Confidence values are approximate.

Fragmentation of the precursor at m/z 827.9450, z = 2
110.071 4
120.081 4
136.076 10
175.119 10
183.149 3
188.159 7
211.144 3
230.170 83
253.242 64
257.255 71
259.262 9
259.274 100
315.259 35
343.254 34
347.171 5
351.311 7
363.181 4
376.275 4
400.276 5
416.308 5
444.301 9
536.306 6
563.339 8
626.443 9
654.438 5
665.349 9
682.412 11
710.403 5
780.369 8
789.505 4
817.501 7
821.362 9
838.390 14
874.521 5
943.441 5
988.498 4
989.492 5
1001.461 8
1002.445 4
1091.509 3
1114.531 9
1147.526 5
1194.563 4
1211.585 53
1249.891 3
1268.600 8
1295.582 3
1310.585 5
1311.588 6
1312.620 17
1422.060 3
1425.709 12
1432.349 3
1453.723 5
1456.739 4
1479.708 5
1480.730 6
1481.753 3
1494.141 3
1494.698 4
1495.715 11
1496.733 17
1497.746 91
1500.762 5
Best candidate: (+229.16)-LTPLYGPGYTGMR (prob. 99%)
Modifications: a TMT 6/10/11-plex tag on the N-terminus | Mass error: +0.2 ppm | Matched intensity: 36% | Backbone bonds with an ion: 8 of 12 | Taxon: Mytilus galloprovincialis
Fragment matches: 175.12: y1 | 363.18: y3 | 838.39: y8 | 1001.46: y9 | 1114.53: y10 | 1211.59: y11 | 343.25: b1 | 444.30: b2 | 654.44: b4 | 817.50: b5 | 874.52: b6 | 821.36: y8-NH3 | 1194.56: y11-NH3 | 315.26: a1 | 416.31: a2 | 626.44: a4 | 789.51: a5 | 136.08: imm Y | 230.17: tag ion

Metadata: Origin (species): Mytilus galloprovincialis. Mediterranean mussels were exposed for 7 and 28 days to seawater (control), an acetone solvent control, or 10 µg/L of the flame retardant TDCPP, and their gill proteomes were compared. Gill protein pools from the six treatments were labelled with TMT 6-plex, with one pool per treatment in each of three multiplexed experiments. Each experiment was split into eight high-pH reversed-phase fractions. Sample details: run type: fraction series; material: gills; mixed conditions: control, solvent control (acetone) and TDCPP 10 µg/L at 7 and 28 days; extract: high pH reversed-phase peptide fraction; fraction: fraction 7. The protein sample was treated with trypsin for digestion. Recorded on LTQ Orbitrap Elite.